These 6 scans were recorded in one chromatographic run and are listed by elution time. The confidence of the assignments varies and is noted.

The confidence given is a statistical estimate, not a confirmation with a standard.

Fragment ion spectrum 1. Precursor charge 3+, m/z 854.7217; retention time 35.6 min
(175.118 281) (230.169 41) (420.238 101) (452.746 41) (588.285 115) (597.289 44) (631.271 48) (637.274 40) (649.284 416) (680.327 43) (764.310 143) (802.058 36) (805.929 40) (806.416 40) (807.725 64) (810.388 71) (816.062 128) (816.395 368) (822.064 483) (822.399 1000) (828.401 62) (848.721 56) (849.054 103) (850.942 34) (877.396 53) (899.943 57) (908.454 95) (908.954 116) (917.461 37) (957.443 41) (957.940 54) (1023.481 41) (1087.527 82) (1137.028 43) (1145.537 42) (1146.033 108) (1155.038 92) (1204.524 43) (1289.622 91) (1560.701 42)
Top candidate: (+304.21)-DGRRDS(+79.97)SDTTPLLN(+0.98)GSSQDR
Match confidence: strong, 90%
Monoisotopic mass: 2561.1680 Da
Matched intensity: 74%
Fragment matches: y1 = 175.118, b1 = 420.238, b5^2 = 452.746, b8-H3PO4^2 = 588.285, y6-H2O = 631.271, b8^2 = 637.274, y6 = 649.284, y7 = 764.310, precursor-H3PO4^3 = 822.064, precursor-H3PO4^3 iso1 = 822.399, precursor-H2O^3 = 848.721, precursor-NH3^3 = 849.054, b13-H3PO4^2 = 850.942, y8 = 877.396, b14-H3PO4^2 = 908.454, b14-H3PO4^2 iso1 = 908.954, b14^2 = 957.443, b14^2 iso1 = 957.940, y10 = 1087.527, b19-H3PO4^2 = 1145.537, b19-H3PO4^2 iso1 = 1146.033, y12 = 1289.622, y15-H3PO4 = 1560.701

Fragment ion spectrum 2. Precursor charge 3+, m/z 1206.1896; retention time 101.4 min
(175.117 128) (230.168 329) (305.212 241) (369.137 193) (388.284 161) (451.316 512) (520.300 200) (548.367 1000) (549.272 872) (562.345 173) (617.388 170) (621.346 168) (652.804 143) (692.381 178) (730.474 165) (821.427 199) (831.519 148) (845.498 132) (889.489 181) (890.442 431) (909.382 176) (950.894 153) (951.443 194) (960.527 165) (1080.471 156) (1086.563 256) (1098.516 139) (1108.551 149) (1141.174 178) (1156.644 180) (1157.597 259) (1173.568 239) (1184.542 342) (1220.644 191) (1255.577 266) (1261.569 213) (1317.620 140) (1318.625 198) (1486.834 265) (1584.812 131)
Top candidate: (+304.21)-GSATAES(+79.97)PVAC(+57.02)SNSC(+57.02)SSFILM(+15.99)DDLS(+79.97)PK(+304.21) via the M+1 peak
Match confidence: moderate, 70%
Other contenders: (+304.21)-GSATAES(+79.97)PVAC(+57.02)SN(+0.98)SC(+57.02)SSFILM(+15.99)DDLS(+79.97)PK(+304.21), very weak, 30%
Fragment matches, taking the likeliest candidate: tag ion = 305.212, y1 = 451.316, b3 = 520.300, y2 = 548.367, y3-H3PO4 = 617.388, b4 = 621.346, b5 = 692.381, y4-H3PO4 = 730.474, b6 = 821.427, y5-H3PO4 = 845.498, b7-H3PO4 = 890.442, y6-H3PO4 = 960.527, b9-H3PO4 = 1086.563, b10-H3PO4 = 1157.597, b9 = 1184.542, y8-H3PO4 = 1220.644, b10 = 1255.577, b11-H3PO4 = 1317.620, y8 = 1318.625

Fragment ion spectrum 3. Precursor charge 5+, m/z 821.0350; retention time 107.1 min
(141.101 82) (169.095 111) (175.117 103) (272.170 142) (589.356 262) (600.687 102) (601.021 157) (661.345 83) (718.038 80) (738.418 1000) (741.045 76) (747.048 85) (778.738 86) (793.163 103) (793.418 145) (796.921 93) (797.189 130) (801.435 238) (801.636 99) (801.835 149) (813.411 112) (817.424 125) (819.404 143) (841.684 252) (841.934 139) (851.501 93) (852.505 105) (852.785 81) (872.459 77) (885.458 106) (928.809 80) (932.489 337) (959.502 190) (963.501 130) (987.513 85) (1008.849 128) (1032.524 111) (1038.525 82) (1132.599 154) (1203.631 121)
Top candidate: (+304.21)-SSPQLDPLRK(+304.21)S(+79.97)PTMEQAVQTASAHLPAPAAVGR via the M+1 peak
Match confidence: very weak, 30%
Other contenders: (+304.21)-SSPQLDPLRK(+304.21)SPTMEQAVQTAS(+79.97)AHLPAPAAVGR via the M+1 peak, very weak, 15%; (+304.21)-SSPQLDPLRK(+304.21)SPTMEQAVQT(+79.97)ASAHLPAPAAVGR via the M+1 peak, very weak, 5%
Fragment matches, taking the likeliest candidate: y1 = 175.117, y8 = 738.418, precursor-NH3^5 = 817.424, y9 = 851.501, y9 iso1 = 852.505, b18^3 = 885.458, b6 = 932.489

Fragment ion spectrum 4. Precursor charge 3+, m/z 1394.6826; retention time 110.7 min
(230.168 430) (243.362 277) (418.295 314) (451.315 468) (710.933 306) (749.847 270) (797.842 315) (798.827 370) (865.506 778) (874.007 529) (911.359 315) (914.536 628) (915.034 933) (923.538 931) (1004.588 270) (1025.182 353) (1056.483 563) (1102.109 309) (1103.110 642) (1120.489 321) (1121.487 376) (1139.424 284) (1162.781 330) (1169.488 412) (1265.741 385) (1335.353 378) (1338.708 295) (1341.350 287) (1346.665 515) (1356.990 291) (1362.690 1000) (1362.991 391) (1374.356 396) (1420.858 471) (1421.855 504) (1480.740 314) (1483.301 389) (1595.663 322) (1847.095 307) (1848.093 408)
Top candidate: (+304.21)-LQALK(+304.21)EEPQTVPEMPGETPPLS(+79.97)PIDM(+15.99)ESQER via the M+1 peak
Match confidence: moderate, 80%
Fragment matches: b1 = 418.295, b7^2 = 710.933, y13^2 = 797.842, b10-NH3^2 = 865.506, b10^2 = 874.007, b11-H2O^2 = 914.536, b11-NH3^2 = 915.034, b11^2 = 923.538, y9-CH4SO = 1056.483, b14^2 = 1102.109, y9 = 1120.489, y9 iso1 = 1121.487, b5 = 1162.781, b7 = 1420.858, b7 iso1 = 1421.855

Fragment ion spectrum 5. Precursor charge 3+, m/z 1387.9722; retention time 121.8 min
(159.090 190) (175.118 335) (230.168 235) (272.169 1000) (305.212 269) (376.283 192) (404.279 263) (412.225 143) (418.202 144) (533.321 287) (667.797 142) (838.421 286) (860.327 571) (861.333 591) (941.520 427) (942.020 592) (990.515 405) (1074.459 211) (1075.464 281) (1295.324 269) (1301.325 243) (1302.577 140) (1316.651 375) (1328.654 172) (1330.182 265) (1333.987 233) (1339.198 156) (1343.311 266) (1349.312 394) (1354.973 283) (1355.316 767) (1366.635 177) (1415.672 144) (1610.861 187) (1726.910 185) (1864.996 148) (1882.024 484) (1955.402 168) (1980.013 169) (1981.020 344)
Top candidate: (+304.21)-VEM(+15.99)GTS(+79.97)SQNDVDMSWIPQETLNQINK(+304.21)AS(+79.97)PR via the M+2 peak
Match confidence: very weak, 30%
Other contenders: (+304.21)-VEM(+15.99)GTSS(+79.97)QNDVDMSWIPQETLNQINK(+304.21)AS(+79.97)PR via the M+2 peak, very weak, 20%
Fragment matches, taking the likeliest candidate: W immonium = 159.090, y1 = 175.118, y2 = 272.169, tag ion = 305.212, a1 = 376.283, b1 = 404.279, y4-H3PO4 = 412.225, b2 = 533.321, b5 = 838.421, y14-H3PO4^2 = 941.520, y14-H3PO4^2 iso1 = 942.020, y14^2 = 990.515, y14-H3PO4 = 1882.024, y14 = 1980.013, y14 iso1 = 1981.020

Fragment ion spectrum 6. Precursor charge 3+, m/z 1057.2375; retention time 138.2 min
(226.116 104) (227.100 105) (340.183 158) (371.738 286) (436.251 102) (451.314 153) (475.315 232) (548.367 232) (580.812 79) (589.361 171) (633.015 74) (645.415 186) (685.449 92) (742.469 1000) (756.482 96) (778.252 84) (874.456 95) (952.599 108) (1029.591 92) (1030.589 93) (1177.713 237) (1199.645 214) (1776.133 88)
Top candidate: (+304.21)-GIPLATGDTS(+79.97)LEPELLPGAPLPPPK(+304.21) via the M+1 peak
Match confidence: weak, 60%
Other contenders: (+304.21)-GIPLATGDT(+79.97)SLEPELLPGAPLPPPK(+304.21) via the M+1 peak, very weak, 20%; (+304.21)-GIPLAT(+79.97)GDTSLEPELLPGAPLPPPK(+304.21) via the M+1 peak, very weak, 5%
Fragment matches, taking the likeliest candidate: internal-PGA = 226.116, internal-EP = 227.100, internal-LEP = 340.183, y4^2 = 371.738, internal-PGAPL = 436.251, y1 = 451.314, b2 = 475.315, y2 = 548.367, y9^2 = 589.361, y3 = 645.415, b4 = 685.449, y4 = 742.469, b5 = 756.482, y6 = 952.599, y9 = 1177.713, b10-H3PO4 = 1199.645

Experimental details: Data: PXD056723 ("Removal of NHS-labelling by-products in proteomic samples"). The study covers Homo sapiens and Bos taurus. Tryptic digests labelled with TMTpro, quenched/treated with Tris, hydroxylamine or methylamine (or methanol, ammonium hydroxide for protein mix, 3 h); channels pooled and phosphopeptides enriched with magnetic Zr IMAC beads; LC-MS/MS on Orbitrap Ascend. Conditions of this sample: strain: Expi293; material: cell line tryptic peptides; treatment: pooled quench conditions; extract: phosphopeptide enriched (Zr IMAC); pooled channels: Tris, hydroxylamine, methylamine quench. Protease used: trypsin. Spectra were acquired by HCD fragmentation; the instrument was Orbitrap Ascend.